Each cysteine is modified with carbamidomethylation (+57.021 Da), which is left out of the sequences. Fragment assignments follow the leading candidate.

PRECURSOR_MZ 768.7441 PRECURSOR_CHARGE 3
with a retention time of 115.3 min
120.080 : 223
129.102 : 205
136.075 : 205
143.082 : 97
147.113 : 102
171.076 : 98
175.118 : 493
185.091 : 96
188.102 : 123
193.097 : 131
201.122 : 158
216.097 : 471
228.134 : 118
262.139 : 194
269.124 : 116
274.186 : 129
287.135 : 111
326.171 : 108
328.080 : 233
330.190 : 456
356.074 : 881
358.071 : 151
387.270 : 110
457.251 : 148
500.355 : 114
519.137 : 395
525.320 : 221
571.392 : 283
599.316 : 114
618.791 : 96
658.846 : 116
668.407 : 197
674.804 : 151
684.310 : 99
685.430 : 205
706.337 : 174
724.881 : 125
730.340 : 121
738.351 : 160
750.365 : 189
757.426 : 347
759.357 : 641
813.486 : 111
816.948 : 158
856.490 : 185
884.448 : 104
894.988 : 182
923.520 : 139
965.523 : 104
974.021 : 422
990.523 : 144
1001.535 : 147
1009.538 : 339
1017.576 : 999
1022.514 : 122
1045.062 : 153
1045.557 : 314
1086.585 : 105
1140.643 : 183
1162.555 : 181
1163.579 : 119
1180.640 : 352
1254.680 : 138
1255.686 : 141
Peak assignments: y1 = 175.118 | a2 = 188.102 | b2 = 216.097 | GVA internal = 228.134 | b3-H2O = 269.124 | b3 = 287.135 | y15 2+ = 724.881 | y8 = 757.426 | y17 2+ = 816.948 | y9 = 856.490 | y19 2+ = 894.988 | y21-NH3 2+ = 965.523 | y21 2+ = 974.021 | y22 2+ = 1009.538 | y23 2+ = 1045.062 | y23 2+ M+1 = 1045.557 | y24-H2O 2+ = 1086.585 | y12 = 1140.643 | y13 = 1254.680 | y13 M+1 = 1255.686
Call: NTAAGTGVALGHNGNLVNAAALAAR - probable, 90%
PTMs: none
Chemical formula: C96H162N34O32
Error: +0.4 ppm
Explained intensity: 31%
Protein: Amidophosphoribosyltransferase (purF, P9WHQ7)
Protein positions: 125-149
Precursor neutral mass: 2303.210 Da
Stretches of unproven order: N1-T2, G5-T6, G7-V8, A9-L10, G11-H12, G14-L16, N18-A24

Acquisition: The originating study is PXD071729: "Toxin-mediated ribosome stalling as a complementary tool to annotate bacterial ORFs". Species sampled: Mycobacterium tuberculosis H37Rv. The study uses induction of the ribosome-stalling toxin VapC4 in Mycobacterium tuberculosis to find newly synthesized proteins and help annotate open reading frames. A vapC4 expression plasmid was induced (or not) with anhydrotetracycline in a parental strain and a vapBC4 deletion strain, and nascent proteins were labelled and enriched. Protein digestion was performed with trypsin. Acquisition was done on Orbitrap Eclipse.